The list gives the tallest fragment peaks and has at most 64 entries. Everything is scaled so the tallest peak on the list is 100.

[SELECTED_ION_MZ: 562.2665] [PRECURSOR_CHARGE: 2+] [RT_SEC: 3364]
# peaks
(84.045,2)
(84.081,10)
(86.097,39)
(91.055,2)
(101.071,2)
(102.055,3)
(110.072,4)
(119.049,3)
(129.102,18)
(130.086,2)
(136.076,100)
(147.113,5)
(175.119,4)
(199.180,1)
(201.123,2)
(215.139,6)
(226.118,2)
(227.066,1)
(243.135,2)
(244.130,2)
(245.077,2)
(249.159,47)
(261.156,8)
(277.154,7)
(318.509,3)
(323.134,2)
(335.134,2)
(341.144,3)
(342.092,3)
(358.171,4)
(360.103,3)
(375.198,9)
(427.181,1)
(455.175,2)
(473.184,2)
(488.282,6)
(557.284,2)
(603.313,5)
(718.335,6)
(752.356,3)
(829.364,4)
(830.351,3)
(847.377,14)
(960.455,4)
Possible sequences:
1. YLEDDLNNK, high
PTMs: none | Bond coverage: 8 of 8 | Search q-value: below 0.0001 | Measured neutral mass: 1122.518 Da
Peaks accounted for: 84.045 -> imm E-H2O; 84.081 -> imm K-NH3; 86.097 -> imm L/I; 102.055 -> imm E; 129.102 -> y1-H2O; 130.086 -> y1-NH3; 136.076 -> imm Y; 147.113 -> y1; 215.139 -> int. LE-CO; 227.066 -> int. ED-H2O; 243.135 -> int. LE; 244.130 -> y2-NH3; 245.077 -> int. ED; 249.159 -> a2; 261.156 -> y2; 277.154 -> b2; 342.092 -> int. EDD-H2O; 358.171 -> y3-NH3; 360.103 -> int. EDD; 375.198 -> y3; 473.184 -> int. LEDD; 488.282 -> y4; 603.313 -> y5; 718.335 -> y6; 829.364 -> y7-H2O; 830.351 -> y7-NH3; 847.377 -> y7; 960.455 -> y8

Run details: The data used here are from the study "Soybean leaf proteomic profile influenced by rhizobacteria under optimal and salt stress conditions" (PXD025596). Sample from Glycine max. Sample details: material: leaf; setting: growth chamber, vermiculite; time: 28 days after planting. Digested with trypsin. The data come from Q Exactive HF.